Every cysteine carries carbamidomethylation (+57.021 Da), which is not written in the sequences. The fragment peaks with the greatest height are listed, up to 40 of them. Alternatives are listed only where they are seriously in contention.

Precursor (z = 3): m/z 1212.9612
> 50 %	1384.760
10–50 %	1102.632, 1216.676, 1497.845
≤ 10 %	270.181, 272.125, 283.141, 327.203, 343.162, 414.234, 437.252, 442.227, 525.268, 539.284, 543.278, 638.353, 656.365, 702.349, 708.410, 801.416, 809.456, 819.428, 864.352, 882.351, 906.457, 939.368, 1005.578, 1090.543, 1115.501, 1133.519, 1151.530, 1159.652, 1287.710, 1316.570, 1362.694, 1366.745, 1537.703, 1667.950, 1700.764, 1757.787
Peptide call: DVGAVTLYSTTGEDQYGLVGILPAGGPPVTTAVYVR (99%)
Mods: none | Elemental formula: C164H258N40O53 | Monoisotopic mass: 3635.8723 Da | Error: -2.9 ppm | Share of listed intensity explained: 94% | Backbone bonds with an ion: 21 of 35 | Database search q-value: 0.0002 | Protein: APP protein (app, Q50JB7) | Residues: 116-151 | Organism: Sordaria macrospora | Residues the ladder does not order: D1-G3, T10-Q15, L18-V19, G20-I21, P28-V29, T31-V33, Y34-R36
Peak annotations: y3 (437.252) | y6 (708.410) | y7 (809.456) | y9 (1005.578) | y10 (1102.632) | y11 (1159.652) | y12 (1216.676) | y13 (1287.710) | y14 (1384.760) | y15 (1497.845) | y17 (1667.950) | b3 (272.125) | b4 (343.162) | b5 (442.227) | b6 (543.278) | b7 (656.365) | b8 (819.428) | b9 (906.457) | b15 (1537.703) | b16 (1700.764) | b17 (1757.787) | y14-H2O (1366.745) | b6-H2O (525.268) | b7-H2O (638.353) | b8-H2O (801.416) | b11-H2O (1090.543) | a5 (414.234) | GLV internal (270.181) | PAGG internal (283.141) | VGAV internal (327.203)

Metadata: The sample analysed here came from Sordaria macrospora. Sample details: material: mycelium; medium: Sordaria Westergaard's medium with 50 nM biotin and 40 mg/L arginine; time: 4 days growth; treatment: biotin boost 10 µM, 30 min; extract: biotin affinity purification (Strep-Tactin). Peptides were generated by digestion with trypsin. Mass spectrometer: Q Exactive HF. Fragment m/z values are singly charged equivalents where a charge could be assigned, and as recorded otherwise.